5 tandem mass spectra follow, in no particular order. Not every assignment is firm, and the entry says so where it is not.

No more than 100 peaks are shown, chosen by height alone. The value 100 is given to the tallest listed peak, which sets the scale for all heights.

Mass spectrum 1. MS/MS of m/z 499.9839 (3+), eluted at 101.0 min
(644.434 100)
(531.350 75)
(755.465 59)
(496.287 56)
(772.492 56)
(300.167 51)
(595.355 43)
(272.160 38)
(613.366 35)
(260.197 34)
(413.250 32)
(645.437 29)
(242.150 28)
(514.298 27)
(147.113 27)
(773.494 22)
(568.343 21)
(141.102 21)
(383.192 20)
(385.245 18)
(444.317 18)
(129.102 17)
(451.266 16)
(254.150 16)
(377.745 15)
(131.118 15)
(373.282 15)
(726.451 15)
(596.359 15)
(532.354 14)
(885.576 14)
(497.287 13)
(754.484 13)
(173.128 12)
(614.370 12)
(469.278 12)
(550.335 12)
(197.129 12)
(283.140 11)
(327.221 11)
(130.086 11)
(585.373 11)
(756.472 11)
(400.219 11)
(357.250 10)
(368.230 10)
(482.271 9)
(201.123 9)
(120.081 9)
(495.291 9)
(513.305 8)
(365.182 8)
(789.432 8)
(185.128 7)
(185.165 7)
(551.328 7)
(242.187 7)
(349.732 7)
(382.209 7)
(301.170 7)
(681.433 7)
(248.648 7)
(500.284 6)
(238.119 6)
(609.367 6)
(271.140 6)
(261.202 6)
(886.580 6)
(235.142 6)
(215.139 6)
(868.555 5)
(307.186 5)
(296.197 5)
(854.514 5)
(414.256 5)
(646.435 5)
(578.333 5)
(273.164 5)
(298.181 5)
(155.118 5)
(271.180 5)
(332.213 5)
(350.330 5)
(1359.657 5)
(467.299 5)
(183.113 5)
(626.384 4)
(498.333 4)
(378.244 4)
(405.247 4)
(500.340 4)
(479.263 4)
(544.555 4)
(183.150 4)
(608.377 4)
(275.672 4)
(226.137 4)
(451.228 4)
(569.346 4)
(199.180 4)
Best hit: GK[GG]ITVLQLSALLK (0.99)
Molecular formula: C68H124N18O19
Explained intensity: 75%
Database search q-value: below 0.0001
Taxon: Trichoplusia ni
Assigned peaks: 129.102 y1-H2O+; 130.086 y1-NH3+; 147.113 y1+; 173.128 int(TV-CO); 183.113 int(TV-H2O); 185.128 int(AL); 197.129 int(IT-H2O); 201.123 int(TV); 215.139 int(IT); 242.150 int(LQ); 242.187 y2-H2O+; 248.648 b4-H2O++; 254.150 int(LSA-H2O); 260.197 y2+; 261.202 y2+ M+1; 272.160 int(LSA); 273.164 int(LSA) M+1; 283.140 b2-NH3+; 298.181 b5-H2O++; 300.167 b2+; 301.170 b2+ M+1; 307.186 b5++; 373.282 y3+; 377.745 y7-H2O++; 378.244 y7-H2O++ M+1; 385.245 int(LSAL); 400.219 int(QLSA); 413.250 b3+; 414.256 b3+ M+1; 444.317 y4+; 496.287 b4-H2O+; 497.287 b4-H2O+ M+1; 514.298 b4+; 531.350 y5+; 532.354 y5+ M+1; 585.373 a5+; 595.355 b5-H2O+; 596.359 b5-H2O+ M+1; 613.366 b5+; 614.370 b5+ M+1; 644.434 y6+; 645.437 y6+ M+1; 646.435 y6+ M+2; 726.451 b6+; 754.484 y7-H2O+; 755.465 y7-NH3+; 756.472 y7-NH3+ M+1; 772.492 y7+; 773.494 y7+ M+1; 854.514 b7+; 868.555 y8-NH3+; 885.576 y8+; 886.580 y8+ M+1

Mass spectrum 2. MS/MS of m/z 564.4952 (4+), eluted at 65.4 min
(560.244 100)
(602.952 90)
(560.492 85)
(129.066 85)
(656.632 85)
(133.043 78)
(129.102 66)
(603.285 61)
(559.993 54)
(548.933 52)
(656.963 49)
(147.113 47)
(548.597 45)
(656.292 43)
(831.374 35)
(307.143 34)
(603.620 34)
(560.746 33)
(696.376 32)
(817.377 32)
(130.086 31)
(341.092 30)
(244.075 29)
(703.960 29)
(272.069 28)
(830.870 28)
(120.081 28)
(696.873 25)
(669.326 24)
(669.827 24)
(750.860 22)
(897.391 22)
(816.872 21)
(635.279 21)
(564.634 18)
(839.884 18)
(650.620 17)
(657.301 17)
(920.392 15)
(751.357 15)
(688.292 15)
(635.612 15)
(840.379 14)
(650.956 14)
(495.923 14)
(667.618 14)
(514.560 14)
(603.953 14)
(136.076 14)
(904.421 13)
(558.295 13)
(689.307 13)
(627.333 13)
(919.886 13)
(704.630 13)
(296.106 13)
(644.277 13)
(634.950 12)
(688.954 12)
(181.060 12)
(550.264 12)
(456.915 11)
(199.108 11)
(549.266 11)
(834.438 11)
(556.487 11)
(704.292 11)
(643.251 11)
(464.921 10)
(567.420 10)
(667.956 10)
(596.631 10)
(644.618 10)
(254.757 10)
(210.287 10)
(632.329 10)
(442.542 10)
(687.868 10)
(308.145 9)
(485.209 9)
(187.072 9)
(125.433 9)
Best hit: unassigned

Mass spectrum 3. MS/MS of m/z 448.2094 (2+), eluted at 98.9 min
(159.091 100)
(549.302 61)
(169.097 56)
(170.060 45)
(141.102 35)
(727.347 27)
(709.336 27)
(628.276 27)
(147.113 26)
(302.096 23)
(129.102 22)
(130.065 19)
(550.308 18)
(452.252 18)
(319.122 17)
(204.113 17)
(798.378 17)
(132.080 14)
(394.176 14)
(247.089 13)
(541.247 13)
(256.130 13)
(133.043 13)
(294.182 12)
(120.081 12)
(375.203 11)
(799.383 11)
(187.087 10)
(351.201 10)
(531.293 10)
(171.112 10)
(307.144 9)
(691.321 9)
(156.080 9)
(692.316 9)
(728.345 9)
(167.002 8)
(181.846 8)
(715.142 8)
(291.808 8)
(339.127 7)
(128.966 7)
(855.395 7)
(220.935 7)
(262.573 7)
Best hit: no peptide assigned

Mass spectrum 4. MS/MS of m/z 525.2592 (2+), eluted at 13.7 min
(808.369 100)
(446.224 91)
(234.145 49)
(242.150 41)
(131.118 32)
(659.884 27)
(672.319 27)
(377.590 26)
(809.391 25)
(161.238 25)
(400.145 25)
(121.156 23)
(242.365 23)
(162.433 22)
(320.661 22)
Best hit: IQSSSTPDSK (0.85); or none of these (0.15)
Molecular formula: C42H72N12O19
Explained intensity: 50%
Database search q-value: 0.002
Taxon: Trichoplusia ni
Assigned peaks: 234.145 y2+; 242.150 b2+; 446.224 y4+; 808.369 y8+

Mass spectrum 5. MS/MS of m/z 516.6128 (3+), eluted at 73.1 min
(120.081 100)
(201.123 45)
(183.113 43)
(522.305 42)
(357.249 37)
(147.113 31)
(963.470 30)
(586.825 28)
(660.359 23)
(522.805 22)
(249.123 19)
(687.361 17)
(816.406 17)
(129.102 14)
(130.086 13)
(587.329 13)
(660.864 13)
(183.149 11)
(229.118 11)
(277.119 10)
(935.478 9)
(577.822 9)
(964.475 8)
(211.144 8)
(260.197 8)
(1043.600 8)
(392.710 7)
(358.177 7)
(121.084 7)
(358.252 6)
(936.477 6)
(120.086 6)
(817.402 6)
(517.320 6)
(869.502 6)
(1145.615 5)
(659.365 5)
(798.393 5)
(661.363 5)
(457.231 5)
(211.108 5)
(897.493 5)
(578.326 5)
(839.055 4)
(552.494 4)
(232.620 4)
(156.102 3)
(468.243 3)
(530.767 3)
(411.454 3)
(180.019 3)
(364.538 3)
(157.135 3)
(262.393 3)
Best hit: EVFEGSC[Carbamidomethyl]RLIPIK (0.95)
Molecular formula: C69H114N18O20S
Explained intensity: 69%
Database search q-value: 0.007
Taxon: Trichoplusia ni
Assigned peaks: 120.081 Imm-F; 121.084 Imm-F M+1; 129.102 y1-H2O+; 130.086 y1-NH3+; 147.113 y1+; 183.149 int(IP-CO); 201.123 a2+; 211.108 b2-H2O+; 211.144 int(IP); 229.118 b2+; 249.123 int(FE-CO); 260.197 y2+; 277.119 int(FE); 357.249 y3+; 358.177 b3-H2O+; 358.252 y3+ M+1; 522.305 y9++; 522.805 y9++ M+1; 577.822 y10-H2O++; 578.326 y10-H2O++ M+1; 586.825 y10++; 587.329 y10++ M+1; 660.359 y11++; 660.864 y11++ M+1; 661.363 y11++ M+2; 1043.600 y9+

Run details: Sample species: Trichoplusia ni. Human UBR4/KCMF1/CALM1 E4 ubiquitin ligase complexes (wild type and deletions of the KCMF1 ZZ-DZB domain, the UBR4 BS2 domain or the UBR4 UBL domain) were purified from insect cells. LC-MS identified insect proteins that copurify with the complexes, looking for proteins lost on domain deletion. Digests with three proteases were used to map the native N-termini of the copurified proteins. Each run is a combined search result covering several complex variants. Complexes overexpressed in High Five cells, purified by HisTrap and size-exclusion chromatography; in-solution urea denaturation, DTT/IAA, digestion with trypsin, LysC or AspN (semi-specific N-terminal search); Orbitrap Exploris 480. The sample: strain: High Five cells; material: purified recombinant human UBR4/KCMF1/CALM1 complex with copurified insect proteins; extract: HisTrap affinity and size-exclusion purification. Digestion of the proteins employed trypsin. Instrument used: Orbitrap Exploris 480. Fragmentation used: HCD.